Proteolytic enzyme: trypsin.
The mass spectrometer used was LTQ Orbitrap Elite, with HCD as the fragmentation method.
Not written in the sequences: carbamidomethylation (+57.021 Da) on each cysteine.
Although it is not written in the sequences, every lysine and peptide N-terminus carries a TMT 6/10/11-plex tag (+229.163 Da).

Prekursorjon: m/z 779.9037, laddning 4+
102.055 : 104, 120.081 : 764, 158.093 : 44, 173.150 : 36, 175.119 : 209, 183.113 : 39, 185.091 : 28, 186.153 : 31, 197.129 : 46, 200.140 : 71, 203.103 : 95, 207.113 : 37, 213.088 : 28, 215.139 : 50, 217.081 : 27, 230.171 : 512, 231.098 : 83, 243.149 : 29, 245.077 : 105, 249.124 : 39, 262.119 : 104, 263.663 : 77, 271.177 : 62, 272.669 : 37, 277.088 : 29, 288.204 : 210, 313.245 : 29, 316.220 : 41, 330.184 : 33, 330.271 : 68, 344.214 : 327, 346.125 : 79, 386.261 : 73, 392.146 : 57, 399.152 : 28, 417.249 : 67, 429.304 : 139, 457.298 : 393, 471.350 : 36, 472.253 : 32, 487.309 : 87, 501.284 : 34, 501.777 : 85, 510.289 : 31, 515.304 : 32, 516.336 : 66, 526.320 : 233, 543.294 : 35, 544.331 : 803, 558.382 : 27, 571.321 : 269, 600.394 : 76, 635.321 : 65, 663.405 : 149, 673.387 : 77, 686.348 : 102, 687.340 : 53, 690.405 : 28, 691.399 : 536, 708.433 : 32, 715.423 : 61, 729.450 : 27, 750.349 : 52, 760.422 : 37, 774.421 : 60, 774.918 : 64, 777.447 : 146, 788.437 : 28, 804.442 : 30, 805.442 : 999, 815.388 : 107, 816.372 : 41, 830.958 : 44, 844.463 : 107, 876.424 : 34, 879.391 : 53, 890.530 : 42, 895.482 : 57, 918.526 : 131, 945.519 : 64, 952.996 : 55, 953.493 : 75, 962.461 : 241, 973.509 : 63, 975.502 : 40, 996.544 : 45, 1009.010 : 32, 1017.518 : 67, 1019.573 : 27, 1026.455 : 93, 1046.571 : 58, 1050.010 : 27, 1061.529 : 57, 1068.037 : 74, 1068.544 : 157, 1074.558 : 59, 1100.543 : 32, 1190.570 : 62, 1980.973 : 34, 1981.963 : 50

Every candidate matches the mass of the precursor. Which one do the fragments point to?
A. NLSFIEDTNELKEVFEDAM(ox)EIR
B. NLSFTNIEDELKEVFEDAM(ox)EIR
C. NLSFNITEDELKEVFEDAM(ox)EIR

The answer is C.

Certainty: very high, 99%
Fragment ions: 805.442 b5, 544.331 b3, 120.081 imm. F, 691.399 b4, 230.171 intact tag, 457.298 b2, 344.214 b1, 571.321 y5-64, 962.461 y8-64, 526.320 b3-18, 288.204 y2, 175.119 y1, 663.405 a4, 777.447 a5, 429.304 a2, 918.526 b6, 815.388 y7-64, 245.077 internal ED, 262.119 internal FN, 102.055 imm. E, 686.348 y6-64, 203.103 internal TE-28, 1026.455 y8, 487.309 internal KE, 231.098 internal TE, 346.125 internal TED, 673.387 b4-18, 600.394 internal ELK, 417.249 y3, 516.336 a3, 635.321 y5, 1190.570 y10-64, 271.177 y2-17, 715.423 internal DELK, 392.146 internal FED, 1061.529 y9-64, 879.391 y7, 750.349 y6, 215.139 internal IT, 197.129 internal IT-18, 996.544 b13^2, 158.093 y1-17, 890.530 a6, 316.220 a1, 471.350 internal LK, 277.088 internal M(ox)E, 213.088 internal TE-18, 1019.573 b7, 217.081 internal ED-28